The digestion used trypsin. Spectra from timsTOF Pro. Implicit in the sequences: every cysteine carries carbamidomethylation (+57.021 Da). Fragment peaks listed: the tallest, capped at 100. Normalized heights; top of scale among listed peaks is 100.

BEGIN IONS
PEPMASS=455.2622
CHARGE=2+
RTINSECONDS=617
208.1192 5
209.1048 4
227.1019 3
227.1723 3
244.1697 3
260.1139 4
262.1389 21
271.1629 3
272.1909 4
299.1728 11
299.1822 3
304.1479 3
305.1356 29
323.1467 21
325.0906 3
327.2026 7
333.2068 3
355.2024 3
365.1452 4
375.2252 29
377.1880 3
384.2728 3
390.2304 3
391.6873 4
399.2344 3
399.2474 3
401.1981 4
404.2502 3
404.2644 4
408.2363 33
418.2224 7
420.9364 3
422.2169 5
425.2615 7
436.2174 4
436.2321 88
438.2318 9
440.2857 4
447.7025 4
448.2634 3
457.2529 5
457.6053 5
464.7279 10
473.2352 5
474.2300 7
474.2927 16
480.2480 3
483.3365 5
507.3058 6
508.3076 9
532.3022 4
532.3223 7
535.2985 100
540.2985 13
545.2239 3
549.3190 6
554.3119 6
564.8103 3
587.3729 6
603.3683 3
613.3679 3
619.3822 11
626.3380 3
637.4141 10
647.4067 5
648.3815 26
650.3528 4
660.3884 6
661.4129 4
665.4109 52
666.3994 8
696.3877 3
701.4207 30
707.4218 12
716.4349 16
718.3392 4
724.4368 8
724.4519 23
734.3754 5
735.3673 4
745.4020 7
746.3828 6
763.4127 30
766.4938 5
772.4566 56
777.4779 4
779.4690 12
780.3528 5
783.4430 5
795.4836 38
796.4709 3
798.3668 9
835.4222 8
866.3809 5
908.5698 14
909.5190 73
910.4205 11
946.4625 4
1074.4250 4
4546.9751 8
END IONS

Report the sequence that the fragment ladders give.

The precursor sits at m/z 455.2622 with charge 2+, so the neutral mass is 908.510 Da.

y ladder (C-terminus first), start = water + proton (19.018):
y2 262.1389: +243.1211 = a gap that could be D + K, or R + S
y3 375.2252: +113.0863 = L/I
y4 474.2927: +99.0675 = V
y5 587.3729: +113.0802 = L/I
y6 701.4207: +114.0478 = N
y7 772.4566: +71.0359 = A
From the final y ion to the full peptide (MH+): 137.06 = H

With a proton (1.007) as the starting point, the b ladder from the N-terminus reads:
b2 209.1048: +208.0975 = a gap that could be A + H
b3 323.1467: +114.0419 = N
b4 436.2321: +113.0854 = L/I
b5 535.2985: +99.0664 = V
b6 648.3815: +113.0830 = L/I
b7 763.4127: +115.0312 = D
Step from the final b ion to the whole peptide (MH+ - H2O): 128.09 = K

Matched peptide: HANIVLDK. Calculated mass: 908.508 Da. The ladders do not distinguish L from I.

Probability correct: 99%
Peak assignments:
535.2985	b5
436.2321	b4
909.5190	parent
772.4566	y7
408.2363	a4
701.4207	y6
763.4127	b7
305.1356	b3-H2O
375.2252	y3
648.3815	b6
262.1389	y2
323.1467	b3
474.2927	y4
299.1728	int. ANI
745.4020	b7-H2O
327.2026	int. NIV
418.2224	b4-H2O
746.3828	b7-NH3
507.3058	a5
587.3729	y5
209.1048	b2
440.2857	int. NIVL